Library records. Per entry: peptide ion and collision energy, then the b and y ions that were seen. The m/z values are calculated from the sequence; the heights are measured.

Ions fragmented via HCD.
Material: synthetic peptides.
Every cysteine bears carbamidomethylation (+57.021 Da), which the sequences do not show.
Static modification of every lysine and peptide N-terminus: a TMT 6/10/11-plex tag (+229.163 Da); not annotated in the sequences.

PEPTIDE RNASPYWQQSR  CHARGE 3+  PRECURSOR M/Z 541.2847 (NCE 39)
175.119	69	y1
193.639	21	b1++
250.661	38	b2++
262.151	23	y2
286.179	23	b3++
329.695	69	b4++
352.677	5	y5++
378.222	36	b5++
386.271	8	b1
390.210	49	y3
459.753	74	b6++
482.735	18	y7++
518.268	100	y4
552.793	41	b7++
571.351	8	b3
616.822	31	b8++
658.383	18	b4
680.852	10	b9++
704.347	100	y5
724.368	8	b10++
867.411	31	y6
918.500	18	b6
964.464	36	y7
1051.496	5	y8
1104.579	3	b7
1122.533	3	y9

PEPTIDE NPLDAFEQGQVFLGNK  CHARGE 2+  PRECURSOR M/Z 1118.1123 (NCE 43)
344.213	100	b1
376.276	27	y1
441.266	19	b2
490.319	12	y2
547.340	42	y3
554.350	13	b3
660.424	21	y4
669.377	70	b4
740.414	22	b5
807.493	20	y5
887.482	12	b6
906.561	8	y6
1016.525	8	b7
1034.620	1	y7
1091.641	5	y8
1144.584	4	b8
1201.605	4	b9
1219.700	3	y9
1329.664	4	b10
1566.848	1	y12

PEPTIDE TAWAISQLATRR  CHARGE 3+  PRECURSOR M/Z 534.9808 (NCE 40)
166.114	1	y2++
175.119	49	y1
252.156	3	y4++
308.698	4	y5++
331.218	12	b1
372.727	3	y6++
402.255	33	b2
416.243	12	y7++
432.268	4	y3
472.785	3	y8++
503.305	15	y4
508.304	5	y9++
588.334	64	b3
601.344	6	y10++
616.389	8	y5
636.862	7	y11++
659.371	100	b4
714.912	7	b11++
744.448	7	y6
772.456	19	b5
831.480	10	y7
859.488	10	b6
944.564	2	y8
987.546	4	b7
1015.601	3	y9
1272.715	2	y11

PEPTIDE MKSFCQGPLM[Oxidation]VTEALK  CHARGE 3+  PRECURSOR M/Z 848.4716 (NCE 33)
359.738	2	b2++
361.211	6	b1
376.276	67	y1
476.788	5	b4++
489.360	38	y2
556.803	19	b5++
560.397	50	y3
620.833	45	b6++
623.868	9	y9++
649.344	92	b7++
652.378	9	y10++
689.440	44	y4
697.870	16	b8++
718.469	5	b2
754.412	100	b9++
790.487	90	y5
796.423	40	y12++
827.930	50	b10++
877.464	20	b11++
889.556	47	y6
927.988	11	b12++
952.569	6	b4
992.509	9	b13++
1028.027	4	b14++
1036.591	7	y7
1112.600	8	b5
1240.658	13	b6
1297.680	11	b7

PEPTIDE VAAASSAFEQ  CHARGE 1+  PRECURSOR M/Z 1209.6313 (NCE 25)
329.239	31	b1
400.276	34	b2
423.187	2	y3
471.313	51	b3
542.350	75	b4
629.382	53	b5
716.414	51	b6
787.451	93	b7
810.363	2	y8
881.400	6	y9
934.520	84	b8
1063.562	100	b9

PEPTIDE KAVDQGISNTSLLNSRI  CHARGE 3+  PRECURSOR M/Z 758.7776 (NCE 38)
294.218	4	b1++
329.736	12	b2++
375.235	12	y3
379.270	12	b3++
436.784	100	b4++
489.278	8	y4
500.813	19	b5++
529.324	62	b6++
585.866	19	b7++
587.428	8	b1
602.362	12	y5
629.382	15	b8++
686.403	12	b9++
736.927	4	b10++
780.443	8	b11++
802.478	12	y7
872.561	8	b4
903.526	8	y8
1017.569	8	y9
1057.641	4	b6
1104.601	23	y10
1274.706	8	y12
1402.765	8	y13